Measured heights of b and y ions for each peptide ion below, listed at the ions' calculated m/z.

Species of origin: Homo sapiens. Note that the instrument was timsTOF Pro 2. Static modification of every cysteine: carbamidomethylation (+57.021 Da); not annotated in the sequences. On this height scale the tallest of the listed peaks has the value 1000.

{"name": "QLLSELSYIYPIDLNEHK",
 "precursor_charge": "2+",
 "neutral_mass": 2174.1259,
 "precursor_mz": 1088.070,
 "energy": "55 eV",
 "mz": [413.214, 442.266, 527.257, 571.309, 640.341, 684.393, 755.368, 934.488, 965.505, 1128.568, 1241.652, 1491.748],
 "relInt": [593, 704, 297, 600, 186, 752, 1000, 531, 772, 621, 435, 234],
 "label": ["y3", "b4", "y4", "b5", "y5", "b6", "y6", "b8", "y8", "y9", "y10", "y12"]}

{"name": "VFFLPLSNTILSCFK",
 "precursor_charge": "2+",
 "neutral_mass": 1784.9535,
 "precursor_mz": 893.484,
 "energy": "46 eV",
 "mz": [294.181, 394.213, 507.297, 541.244, 654.328, 982.503, 1069.535, 1279.672],
 "relInt": [1000, 676, 829, 261, 613, 387, 613, 648],
 "label": ["y2", "b3", "b4", "y4", "y5", "y8", "y9", "y11"]}

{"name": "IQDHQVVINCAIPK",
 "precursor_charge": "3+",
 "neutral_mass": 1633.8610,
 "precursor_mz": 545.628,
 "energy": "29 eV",
 "mz": [242.150, 244.166, 311.651, 357.250, 361.185, 410.719, 428.287, 467.261, 494.236, 588.317, 622.294, 697.366, 702.360, 721.363, 761.396, 815.444, 820.431, 914.513, 1141.640],
 "relInt": [379, 259, 536, 259, 594, 321, 222, 485, 372, 297, 1000, 461, 300, 249, 232, 532, 331, 218, 171],
 "label": ["b2", "y2", "b5²⁺", "y3", "b6²⁺", "b7²⁺", "y4", "b8²⁺", "b4", "y5", "b5", "y12²⁺", "y6", "b6", "y13²⁺", "y7", "b7", "y8", "y10"]}

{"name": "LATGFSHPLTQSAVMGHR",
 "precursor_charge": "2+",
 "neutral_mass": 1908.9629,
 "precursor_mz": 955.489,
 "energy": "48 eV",
 "mz": [369.199, 577.298, 714.357, 757.377, 811.410, 885.436, 924.494, 986.484, 1099.568, 1196.620],
 "relInt": [991, 919, 1000, 634, 821, 80, 205, 696, 741, 893],
 "label": ["y3", "b6", "b7", "y7", "b8", "y8", "b9", "y9", "y10", "y11"]}

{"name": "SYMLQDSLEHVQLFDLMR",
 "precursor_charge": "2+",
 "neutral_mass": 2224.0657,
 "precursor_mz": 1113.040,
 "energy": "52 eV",
 "mz": [382.143, 419.243, 495.227, 534.270, 681.339, 794.423, 922.482, 938.429, 1021.550, 1158.609, 1287.651, 1487.767],
 "relInt": [715, 693, 1000, 613, 767, 657, 503, 416, 555, 869, 372, 562],
 "label": ["b3", "y3", "b4", "y4", "y5", "y6", "y7", "b8", "y8", "y9", "y10", "y12"]}

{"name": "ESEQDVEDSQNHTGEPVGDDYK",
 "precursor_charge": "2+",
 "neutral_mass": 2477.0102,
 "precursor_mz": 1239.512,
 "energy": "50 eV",
 "mz": [310.176, 425.203, 540.230, 589.210, 597.251, 793.373, 932.348, 979.437],
 "relInt": [231, 569, 1000, 800, 715, 400, 369, 523],
 "label": ["y2", "y3", "y4", "b5", "y5", "y7", "b8", "y9"]}

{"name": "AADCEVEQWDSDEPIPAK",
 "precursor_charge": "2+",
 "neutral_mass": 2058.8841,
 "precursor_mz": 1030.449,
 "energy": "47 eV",
 "mz": [315.203, 418.139, 428.287, 525.340, 547.182, 646.250, 654.382, 769.409, 775.293, 856.441, 903.351, 971.468, 1089.431, 1157.547, 1204.458, 1285.606, 1291.490, 1406.516, 1414.649, 1513.717, 1632.612, 1642.760],
 "relInt": [1000, 428, 352, 469, 515, 1000, 615, 116, 794, 326, 542, 355, 176, 229, 123, 342, 136, 159, 216, 169, 169, 206],
 "label": ["y3", "b4", "y4", "y5", "b5", "b6", "y6", "y7", "b7", "y8", "b8", "y9", "b9", "y10", "b10", "y11", "b11", "b12", "y12", "y13", "b14", "y14"]}

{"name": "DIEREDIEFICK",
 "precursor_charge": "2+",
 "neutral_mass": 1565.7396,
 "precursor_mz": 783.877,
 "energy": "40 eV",
 "mz": [307.143, 358.161, 420.228, 514.262, 567.296, 643.305, 696.339, 758.332, 809.423, 871.416, 924.450, 1000.458, 1053.492, 1147.527, 1209.593, 1260.611, 1338.636, 1420.641],
 "relInt": [835, 177, 403, 103, 217, 326, 280, 570, 205, 523, 174, 1000, 123, 777, 77, 364, 52, 114],
 "label": ["y2", "b3", "y3", "b4", "y4", "b5", "y5", "b6", "y6", "b7", "y7", "b8", "y8", "b9", "y9", "b10", "y10", "b11"]}

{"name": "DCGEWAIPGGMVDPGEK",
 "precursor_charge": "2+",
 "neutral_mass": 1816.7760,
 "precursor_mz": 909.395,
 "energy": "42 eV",
 "mz": [719.245, 775.365, 832.329, 832.387, 986.461],
 "relInt": [428, 705, 943, 762, 1000],
 "label": ["b6", "y7", "b7", "y8", "y10"]}

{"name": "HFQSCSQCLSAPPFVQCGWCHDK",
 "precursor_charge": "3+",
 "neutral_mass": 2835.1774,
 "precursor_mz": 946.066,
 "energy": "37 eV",
 "mz": [500.225, 660.256, 702.295, 747.288, 750.822, 765.834, 801.353, 802.330, 875.346, 962.361, 1035.377, 1148.461, 1306.530, 1433.609, 1530.662],
 "relInt": [1000, 561, 740, 569, 829, 902, 585, 545, 350, 886, 553, 382, 553, 610, 415],
 "label": ["b4", "b5", "b12²⁺", "b6", "b13²⁺", "y12²⁺", "y13²⁺", "y6", "b7", "y7", "b8", "b9", "b11", "y11", "y12"]}

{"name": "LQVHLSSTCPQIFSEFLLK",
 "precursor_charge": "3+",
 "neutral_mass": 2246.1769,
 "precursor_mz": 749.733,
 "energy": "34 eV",
 "mz": [341.218, 442.250, 478.277, 520.349, 591.361, 611.348, 626.311, 649.392, 678.393, 691.363, 736.424, 866.473, 883.492, 885.461, 996.576, 1026.504, 1124.635, 1221.688, 1251.615, 1364.699],
 "relInt": [518, 599, 331, 192, 535, 796, 715, 709, 552, 1000, 122, 663, 837, 424, 279, 390, 465, 384, 279, 169],
 "label": ["b3", "y7²⁺", "b4", "y4", "b5", "y10²⁺", "b11²⁺", "y5", "b6", "y11²⁺", "y6", "b8", "y7", "y15²⁺", "y8", "b9", "y9", "y10", "b11", "b12"]}

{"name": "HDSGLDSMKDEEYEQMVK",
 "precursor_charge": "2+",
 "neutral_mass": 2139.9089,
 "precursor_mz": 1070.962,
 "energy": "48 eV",
 "mz": [397.147, 505.280, 510.231, 625.258, 634.323, 712.290, 843.330],
 "relInt": [652, 931, 87, 1000, 913, 852, 452],
 "label": ["b4", "y4", "b5", "b6", "y5", "b7", "b8"]}

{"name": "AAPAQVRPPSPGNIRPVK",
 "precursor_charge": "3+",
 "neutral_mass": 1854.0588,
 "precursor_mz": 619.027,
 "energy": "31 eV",
 "mz": [708.925, 772.955, 808.473, 857.000, 880.536, 892.518, 1161.674],
 "relInt": [250, 299, 1000, 279, 297, 294, 151],
 "label": ["y13²⁺", "y14²⁺", "y15²⁺", "y16²⁺", "y8", "y17²⁺", "y11"]}

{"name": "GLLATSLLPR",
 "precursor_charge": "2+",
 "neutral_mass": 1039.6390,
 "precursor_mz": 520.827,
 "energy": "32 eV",
 "mz": [385.256, 456.282, 498.340, 585.372, 686.420, 757.457, 870.541],
 "relInt": [809, 228, 659, 365, 1000, 533, 665],
 "label": ["y3", "b5", "y4", "y5", "y6", "y7", "y8"]}